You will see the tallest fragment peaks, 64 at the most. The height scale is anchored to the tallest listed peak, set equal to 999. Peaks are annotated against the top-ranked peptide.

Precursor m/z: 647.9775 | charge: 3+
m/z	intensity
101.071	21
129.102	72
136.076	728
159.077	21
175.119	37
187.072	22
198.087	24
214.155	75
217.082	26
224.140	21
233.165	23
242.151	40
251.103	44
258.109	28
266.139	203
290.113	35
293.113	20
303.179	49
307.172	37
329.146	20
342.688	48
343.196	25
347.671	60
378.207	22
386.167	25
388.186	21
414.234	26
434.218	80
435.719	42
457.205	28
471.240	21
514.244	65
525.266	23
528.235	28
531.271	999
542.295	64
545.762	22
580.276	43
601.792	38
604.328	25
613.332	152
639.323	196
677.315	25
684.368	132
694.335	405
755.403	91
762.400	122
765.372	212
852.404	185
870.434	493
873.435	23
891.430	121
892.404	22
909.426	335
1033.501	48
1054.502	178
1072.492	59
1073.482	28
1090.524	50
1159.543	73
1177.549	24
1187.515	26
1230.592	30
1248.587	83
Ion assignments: 175.119 y1 +R, 303.179 y3 +GA, 434.218 y4 +M, 531.271 y5 +P, 266.139 y5++, 694.335 y6 +Y, 347.671 y6++, 765.372 y7 +A, 852.404 y8 +S, 909.426 y9 +G, 1072.492 y10 +Y, 1187.515 y11 +D, 343.196 b3 +KVD, 414.234 b4 +A, 542.295 b5 +Q, 613.332 b6 +A, 307.172 b6++, 684.368 b7 +A, 342.688 b7++, 755.403 b8 +A, 378.207 b8++, 870.434 b9 +D, 435.719 b9++, 1033.501 b10 +Y, 1090.524 b11 +G, 545.762 b11++, 1177.549 b12 +S, 1248.587 b13 +A, 514.244 y5-NH3, 677.315 y6-NH3, 892.404 y9-NH3, 528.235 y10-NH3++, 525.266 b5-NH3, 1073.482 b11-NH3, 1159.543 b12-H2O, 580.276 b12-H2O++, 159.077 int(SA), 187.072 int(DA), 258.109 int(AAD), 329.146 int(AAAD), 386.167 int(DAQA), 101.071 imm. Q, 136.076 imm. Y
Ranking:
* KVDAQAAADYGSAYPMGAR (prob. 99%)
Calculated mass: 1940.9051 Da; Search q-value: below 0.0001; Observed mass: 1940.911 Da

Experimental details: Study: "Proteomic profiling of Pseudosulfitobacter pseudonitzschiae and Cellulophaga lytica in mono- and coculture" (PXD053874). Species in the dataset: Cellulophaga lytica and Pseudosulfitobacter pseudonitzschiae. Experimental condition: material: cells from agar colonies; medium: RMAR agar (1.2% agar). Protease: trypsin. Which instrument and fragmentation? Orbitrap Exploris 480 and HCD.